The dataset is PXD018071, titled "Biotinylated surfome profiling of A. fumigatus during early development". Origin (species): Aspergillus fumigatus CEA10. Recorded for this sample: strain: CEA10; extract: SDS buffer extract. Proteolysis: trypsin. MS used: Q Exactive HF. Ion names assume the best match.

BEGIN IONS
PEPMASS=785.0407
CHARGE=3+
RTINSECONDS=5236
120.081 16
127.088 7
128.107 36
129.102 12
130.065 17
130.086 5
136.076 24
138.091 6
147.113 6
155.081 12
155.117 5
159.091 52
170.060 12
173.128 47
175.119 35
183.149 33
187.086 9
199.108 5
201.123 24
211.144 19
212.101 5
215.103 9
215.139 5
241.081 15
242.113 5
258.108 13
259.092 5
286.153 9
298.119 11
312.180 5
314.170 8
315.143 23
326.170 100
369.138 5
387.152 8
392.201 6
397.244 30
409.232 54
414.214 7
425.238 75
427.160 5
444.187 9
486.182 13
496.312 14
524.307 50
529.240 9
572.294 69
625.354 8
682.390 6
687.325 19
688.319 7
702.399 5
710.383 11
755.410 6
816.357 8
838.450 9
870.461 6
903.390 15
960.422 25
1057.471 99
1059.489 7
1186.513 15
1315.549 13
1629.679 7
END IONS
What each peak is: 175.119 (y1); 312.180 (y2); 409.232 (y3); 572.294 (y4); 687.325 (y5); 816.357 (y6); 903.390 (y7); 960.422 (y8); 1057.471 (y9); 529.240 (y9^2+); 1186.513 (y10); 1315.549 (y11); 1629.679 (y13); 201.123 (b2); 625.354 (b6); 392.201 (y3-NH3); 173.128 (a2); 127.088 (int. PG-CO); 155.081 (int. PG); 183.149 (int. PL-CO); 199.108 (int. TP); 211.144 (int. PL); 215.103 (int. DV); 241.081 (int. EE-H2O); 242.113 (int. PGS); 258.108 (int. QE); 259.092 (int. EE); 286.153 (int. VW); 314.170 (int. DVV); 315.143 (int. WQ); 326.170 (int. PLD); 369.138 (int. QEE-H2O); 387.152 (int. QEE); 414.214 (int. VWQ); 425.238 (int. PLDV); 444.187 (int. WQE); 486.182 (int. PGSED); 524.307 (int. PLDVV); 710.383 (int. PLDVVW); 136.076 (imm Y); 159.091 (imm W)
Candidates: {"VTPLDVVWQEEPGSEDYPHR": "confident"}
Modifications: none
Molecular formula: C105H153N27O35
Calculated mass: 2352.1022 Da
Error: -0.8 ppm
Cleavages seen: 14 of 19
Taxon: Aspergillus fumigatus
Neutral mass: 2352.100 Da